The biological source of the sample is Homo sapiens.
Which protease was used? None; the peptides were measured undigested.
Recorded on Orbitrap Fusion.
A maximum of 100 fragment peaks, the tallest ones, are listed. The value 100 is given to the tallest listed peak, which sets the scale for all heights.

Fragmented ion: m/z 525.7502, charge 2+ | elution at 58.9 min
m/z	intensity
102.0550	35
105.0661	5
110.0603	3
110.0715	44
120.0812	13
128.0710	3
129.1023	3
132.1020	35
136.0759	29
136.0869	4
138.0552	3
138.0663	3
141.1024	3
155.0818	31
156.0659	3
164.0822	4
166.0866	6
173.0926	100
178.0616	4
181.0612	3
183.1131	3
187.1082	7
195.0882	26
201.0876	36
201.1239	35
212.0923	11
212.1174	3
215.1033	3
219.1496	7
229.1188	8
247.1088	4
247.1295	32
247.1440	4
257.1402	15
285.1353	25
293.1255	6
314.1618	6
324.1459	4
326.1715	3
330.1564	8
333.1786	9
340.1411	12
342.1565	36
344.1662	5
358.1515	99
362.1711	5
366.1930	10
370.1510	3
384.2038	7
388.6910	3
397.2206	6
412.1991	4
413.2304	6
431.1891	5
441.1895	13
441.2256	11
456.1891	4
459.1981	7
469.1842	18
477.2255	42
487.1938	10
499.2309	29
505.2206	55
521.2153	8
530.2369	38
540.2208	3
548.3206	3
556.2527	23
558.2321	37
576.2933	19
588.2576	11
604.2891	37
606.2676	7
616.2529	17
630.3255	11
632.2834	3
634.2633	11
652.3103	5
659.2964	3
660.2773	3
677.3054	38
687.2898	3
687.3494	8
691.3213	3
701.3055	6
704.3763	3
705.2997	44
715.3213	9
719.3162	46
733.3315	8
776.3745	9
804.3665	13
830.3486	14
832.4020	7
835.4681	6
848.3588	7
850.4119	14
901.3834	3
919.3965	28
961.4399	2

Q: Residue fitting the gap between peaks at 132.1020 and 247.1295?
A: Here the gap is 115.0275, a match for aspartate (D) with its residue mass of 115.0269.

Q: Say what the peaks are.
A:
102.0550: imm. E
110.0715: imm. H
120.0812: imm. F
132.1020: y1
136.0759: imm. Y
173.0926: a2
201.0876: b2
229.1188: y2-H2O
247.1295: y2
342.1565: int GHF
358.1515: int YGH
362.1711: int FVD
384.2038: int HFV
441.2256: int GHFV
487.1938: int EYGH
499.2309: int HFVD
505.2206: int YGHF
530.2369: a5
540.2208: b5-H2O
558.2321: b5
630.3255: y5
677.3054: a6
687.2898: b6-H2O
687.3494: y6
705.2997: b6
776.3745: a7
804.3665: b7
832.4020: y7-H2O
850.4119: y7
901.3834: b8-H2O
919.3965: b8
961.4399: y8-H2O

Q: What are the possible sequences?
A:
1) AEYGHFVDI (0.99)